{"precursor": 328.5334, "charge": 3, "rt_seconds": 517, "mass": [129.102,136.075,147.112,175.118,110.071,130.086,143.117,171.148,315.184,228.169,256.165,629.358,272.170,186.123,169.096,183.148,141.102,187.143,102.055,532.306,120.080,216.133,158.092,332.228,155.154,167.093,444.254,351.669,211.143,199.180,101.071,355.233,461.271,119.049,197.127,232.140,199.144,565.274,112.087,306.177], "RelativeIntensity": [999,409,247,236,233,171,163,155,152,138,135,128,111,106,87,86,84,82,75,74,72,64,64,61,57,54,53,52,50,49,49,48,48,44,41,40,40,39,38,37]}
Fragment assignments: 147.112 = y1 +K, 332.228 = y3 +GK, 461.271 = y4 +E, 532.306 = y5 +A, 629.358 = y6 +P, 315.184 = y6^2+, 256.165 = b2 +(cam)-VV, 355.233 = b3 +V, 130.086 = y1-NH3, 306.177 = y6-H2O^2+, 129.102 = a1, 228.169 = a2, 141.102 = internal PA-CO, 169.096 = internal PA, 171.148 = internal VV-CO, 186.123 = internal GK, 197.127 = internal VP, 199.144 = internal VV, 102.055 = imm. E
Best match: (cam)-VVVPAEGKK
How sure: 65%

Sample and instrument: The peptides come from proteins digested with trypsin. Acquisition: HCD on Q Exactive HF.